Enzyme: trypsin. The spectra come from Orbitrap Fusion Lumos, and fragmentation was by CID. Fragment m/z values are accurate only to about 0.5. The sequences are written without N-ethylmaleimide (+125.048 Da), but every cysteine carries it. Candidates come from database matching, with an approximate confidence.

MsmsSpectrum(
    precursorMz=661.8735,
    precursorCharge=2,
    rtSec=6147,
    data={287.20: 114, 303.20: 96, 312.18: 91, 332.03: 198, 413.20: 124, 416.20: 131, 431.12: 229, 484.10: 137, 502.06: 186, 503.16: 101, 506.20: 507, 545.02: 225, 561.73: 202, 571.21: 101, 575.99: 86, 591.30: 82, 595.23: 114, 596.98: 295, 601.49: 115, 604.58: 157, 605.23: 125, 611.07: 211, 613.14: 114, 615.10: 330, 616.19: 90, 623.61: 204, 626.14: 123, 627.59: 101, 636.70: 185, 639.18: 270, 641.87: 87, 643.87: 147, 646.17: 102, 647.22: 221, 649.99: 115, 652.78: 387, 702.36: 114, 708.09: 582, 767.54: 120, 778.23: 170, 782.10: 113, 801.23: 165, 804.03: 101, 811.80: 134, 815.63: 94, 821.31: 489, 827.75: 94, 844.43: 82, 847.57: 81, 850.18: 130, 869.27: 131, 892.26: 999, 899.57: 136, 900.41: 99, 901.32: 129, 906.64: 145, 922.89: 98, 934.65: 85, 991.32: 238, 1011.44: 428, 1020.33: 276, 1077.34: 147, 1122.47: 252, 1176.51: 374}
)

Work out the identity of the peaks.
303.20 = y3 +GVK, 416.20 = y4 +L, 545.02 = y5 +E, 708.09 = y6 +Y, 821.31 = y7 +I, 892.26 = y8 +A, 991.32 = y9 +V, 1122.47 = y10 +M, 561.73 = y10²⁺, 332.03 = b3 +SLM, 431.12 = b4 +V, 502.06 = b5 +A, 615.10 = b6 +I, 778.23 = b7 +Y, 1020.33 = b9 +EL, 1077.34 = b10 +G, 1176.51 = b11 +V, 484.10 = b5-H2O, 652.78 = prec-H2O²⁺, 616.19 = b6 iso1

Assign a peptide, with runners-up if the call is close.
SLMVAIYELGVK (confident, 99%)

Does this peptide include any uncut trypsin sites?
No missed sites.